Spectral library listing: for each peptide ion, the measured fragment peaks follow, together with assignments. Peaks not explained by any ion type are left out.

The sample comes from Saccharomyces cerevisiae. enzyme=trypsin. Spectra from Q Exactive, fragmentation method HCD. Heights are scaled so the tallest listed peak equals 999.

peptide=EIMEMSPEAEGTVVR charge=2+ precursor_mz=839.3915
175.118	58	y(1)
215.138	222	a(2)
233.096	38	int ME-CO
243.133	240	b(2)
261.089	311	int ME
356.164	189	b(3)-H2O
374.174	36	b(3)
392.131	49	int MEM
479.248	48	y(9)^2
485.209	73	b(4)-H2O
531.321	149	y(5)
731.399	77	y(7)
957.498	999	y(9)
1044.528	514	y(10)
1175.568	384	y(11)
1435.636	91	y(13)
Certainty: 99%

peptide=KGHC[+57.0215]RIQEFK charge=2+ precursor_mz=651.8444
101.070	82	imm Q
102.055	120	imm E
110.072	473	imm H
120.081	999	imm F
129.102	759	y(1)-H2O
130.085	536	y(1)-NH3
147.113	600	y(1)
258.107	86	int QE
294.178	592	y(2)
405.214	109	y(3)-H2O
423.226	72	y(3)
534.253	71	y(4)-NH3
622.297	105	b(5)-NH3
639.323	506	b(5)
664.354	192	y(5)
752.401	379	b(6)
880.468	107	b(7)
992.487	117	b(8)-NH3
Certainty: 90%

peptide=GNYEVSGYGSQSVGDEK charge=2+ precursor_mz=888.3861
136.076	711	imm Y
172.071	265	b(2)
258.143	135	y(2)-H2O
276.155	157	y(2)
293.112	602	int YE
335.134	282	b(3)
447.150	287	b(4)-NH3
448.206	590	y(4)
464.178	329	b(4)
547.279	175	y(5)
634.302	367	y(6)
906.417	612	y(9)
1069.468	316	y(10)
1126.500	625	y(11)
1213.527	999	y(12)
1214.531	999	y(12) iso1
Certainty: 99%